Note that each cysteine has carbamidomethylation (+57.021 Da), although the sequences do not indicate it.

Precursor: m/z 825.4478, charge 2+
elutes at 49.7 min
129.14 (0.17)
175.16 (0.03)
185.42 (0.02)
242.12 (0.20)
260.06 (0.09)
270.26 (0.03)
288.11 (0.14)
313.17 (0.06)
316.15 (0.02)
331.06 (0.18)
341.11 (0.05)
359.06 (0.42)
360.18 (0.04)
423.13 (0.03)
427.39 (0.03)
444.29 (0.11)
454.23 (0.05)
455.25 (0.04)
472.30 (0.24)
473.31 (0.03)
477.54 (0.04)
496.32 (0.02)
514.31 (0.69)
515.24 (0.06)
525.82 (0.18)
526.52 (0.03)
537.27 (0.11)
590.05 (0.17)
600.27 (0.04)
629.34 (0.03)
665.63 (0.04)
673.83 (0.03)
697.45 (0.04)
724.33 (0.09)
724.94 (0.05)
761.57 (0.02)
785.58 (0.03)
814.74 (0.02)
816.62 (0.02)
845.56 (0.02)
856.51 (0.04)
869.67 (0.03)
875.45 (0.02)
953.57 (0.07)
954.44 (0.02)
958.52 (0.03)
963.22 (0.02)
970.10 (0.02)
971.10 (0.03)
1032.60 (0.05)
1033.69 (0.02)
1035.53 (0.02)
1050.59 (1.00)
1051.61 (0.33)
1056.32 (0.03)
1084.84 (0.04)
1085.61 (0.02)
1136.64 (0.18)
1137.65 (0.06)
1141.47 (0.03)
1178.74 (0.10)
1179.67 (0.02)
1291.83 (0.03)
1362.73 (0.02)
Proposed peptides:
1. SDGVIKPPAGVDPEIR [99%]
Mods: none
Monoisotopic mass: 1648.8784 Da
Matched intensity: 83%
Cleavages seen: 11 of 15
Residues the ladder does not order: S1-D2, G10-V11, P13-E14, I15-R16
Identified fragments: 288.11 -> y2 +IR, 514.31 -> y4 +PE, 629.34 -> y5 +D, 785.58 -> y7 +GV, 856.51 -> y8 +A, 953.57 -> y9 +P, 1050.59 -> y10 +P, 525.82 -> y10(2+), 1178.74 -> y11 +K, 590.05 -> y11(2+), 1291.83 -> y12 +I, 724.33 -> y14(2+) +GV, 260.06 -> b3 +SDG, 359.06 -> b4 +V, 472.30 -> b5 +I, 600.27 -> b6 +K, 697.45 -> b7 +P, 1136.64 -> b12, 1362.73 -> b14 +PE, 270.26 -> y2-H2O, 496.32 -> y4-H2O, 1032.60 -> y10-H2O, 242.12 -> b3-H2O, 341.11 -> b4-H2O, 454.23 -> b5-H2O, 331.06 -> a4, 444.29 -> a5, 816.62 -> p-H2O(2+), 360.18 -> b4 isotope, 473.31 -> b5 isotope, 515.24 -> y4 isotope, 954.44 -> y9 isotope, 1033.69 -> y10-H2O isotope, 1051.61 -> y10 isotope, 1137.65 -> b12 isotope, 1179.67 -> y11 isotope

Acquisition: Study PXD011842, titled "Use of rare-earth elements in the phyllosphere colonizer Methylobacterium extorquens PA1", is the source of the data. The sample comes from Methylorubrum extorquens PA1. Sample details: strain: PA1; material: bacterial cells; setting: in planta (Arabidopsis thaliana phyllosphere). The proteins were cleaved with trypsin. Spectra from Orbitrap Fusion, fragmentation method HCD. Fragment masses are of low resolution, good to about 0.5 m/z.